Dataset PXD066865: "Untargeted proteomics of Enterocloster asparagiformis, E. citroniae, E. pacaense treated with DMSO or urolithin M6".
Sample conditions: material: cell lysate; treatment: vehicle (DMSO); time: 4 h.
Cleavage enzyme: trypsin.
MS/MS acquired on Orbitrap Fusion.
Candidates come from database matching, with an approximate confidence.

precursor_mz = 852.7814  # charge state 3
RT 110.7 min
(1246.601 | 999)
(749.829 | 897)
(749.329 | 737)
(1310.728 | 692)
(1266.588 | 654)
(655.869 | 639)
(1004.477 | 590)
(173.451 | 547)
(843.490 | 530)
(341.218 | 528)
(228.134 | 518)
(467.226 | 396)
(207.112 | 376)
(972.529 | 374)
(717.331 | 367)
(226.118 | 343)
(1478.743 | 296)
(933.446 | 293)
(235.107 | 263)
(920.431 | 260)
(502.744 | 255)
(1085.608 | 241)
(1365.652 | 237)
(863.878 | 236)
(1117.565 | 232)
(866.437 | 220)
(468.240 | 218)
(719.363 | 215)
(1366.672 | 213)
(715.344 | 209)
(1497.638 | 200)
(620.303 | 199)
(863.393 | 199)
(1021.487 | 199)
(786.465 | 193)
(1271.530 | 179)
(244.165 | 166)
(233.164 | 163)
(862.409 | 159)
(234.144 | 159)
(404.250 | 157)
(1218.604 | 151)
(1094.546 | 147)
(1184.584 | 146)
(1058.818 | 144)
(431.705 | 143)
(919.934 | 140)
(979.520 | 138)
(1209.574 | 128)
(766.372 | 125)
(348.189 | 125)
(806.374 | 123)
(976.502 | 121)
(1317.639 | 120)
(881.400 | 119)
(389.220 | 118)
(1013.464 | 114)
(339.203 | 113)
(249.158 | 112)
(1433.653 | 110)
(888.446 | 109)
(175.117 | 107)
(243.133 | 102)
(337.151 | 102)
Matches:
1. RAAEGTEFAALEPQLEGPTALAVSK, 0.99
Modified residues: none
Chemical formula: C112H182N30O38
Mass error: -0.3 ppm
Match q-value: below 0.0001
Neutral mass: 2555.322 Da
Order taken from the database: R1-E7, P13-Q14, P18-L21, A22-V23, S24-K25
Assignments:
234.14  y_2
339.20  PQL internal
404.25  y_4
431.71  b_8^2
467.23  b_9^2
502.74  b_10^2
655.87  y_13^2
715.34  b_7
786.47  y_8
843.49  y_9
862.41  b_8
933.45  b_9
972.53  y_10
1004.48  b_10
1085.61  y_11
1117.57  b_11
1218.60  a_12
1246.60  b_12
1310.73  y_13
Further peaks fit a co-eluting peptide: VQLVGDDLFVTNTER [z=2] - y_1 175.12, b_2 228.13, b_3 341.22, y_6 719.36, y_7 866.44, y_8 979.52, y_9 1094.55, y_10 1209.57, y_11 1266.59, y_13 1478.74